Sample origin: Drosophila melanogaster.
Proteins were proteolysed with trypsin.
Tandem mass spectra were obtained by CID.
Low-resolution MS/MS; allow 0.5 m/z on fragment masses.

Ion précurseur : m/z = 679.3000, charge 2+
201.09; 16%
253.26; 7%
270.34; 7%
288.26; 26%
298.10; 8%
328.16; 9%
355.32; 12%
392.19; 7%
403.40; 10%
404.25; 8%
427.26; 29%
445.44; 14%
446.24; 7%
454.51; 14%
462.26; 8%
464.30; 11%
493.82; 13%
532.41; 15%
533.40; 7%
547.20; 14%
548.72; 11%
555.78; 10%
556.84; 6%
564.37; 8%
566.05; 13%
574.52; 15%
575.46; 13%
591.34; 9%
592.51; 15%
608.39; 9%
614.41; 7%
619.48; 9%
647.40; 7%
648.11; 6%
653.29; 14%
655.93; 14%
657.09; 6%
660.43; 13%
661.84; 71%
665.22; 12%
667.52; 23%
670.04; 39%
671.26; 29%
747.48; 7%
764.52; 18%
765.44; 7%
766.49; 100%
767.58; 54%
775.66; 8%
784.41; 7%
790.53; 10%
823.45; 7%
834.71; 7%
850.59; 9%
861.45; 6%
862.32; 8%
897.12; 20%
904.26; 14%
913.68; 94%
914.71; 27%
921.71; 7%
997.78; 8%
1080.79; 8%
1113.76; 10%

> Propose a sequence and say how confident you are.
1. EDAEFSFEDLR [99%]

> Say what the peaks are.
y3 = 403.40, y4 = 532.41, y6 = 766.49, y7 = 913.68, y9 = 1113.76, b4 = 445.44, b5 = 592.51, y2-18 = 270.34, b3-18 = 298.10, b4-18 = 427.26, b5-18 = 574.52, a3 or y2 = 288.26, p-18^2 = 670.04, y6 13C = 767.58, y7 13C = 914.71

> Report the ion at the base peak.
That peak, m/z 766.49, is y6: the last 6 residues (SFEDLR), charge 1+.

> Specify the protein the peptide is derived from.
Histone-lysine N-methyltransferase E(z) (E(z), P42124), residues 488 to 498.

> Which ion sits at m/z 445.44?
m/z 445.44 corresponds to b4, i.e. the first 4 residues (EDAE), charge 1+.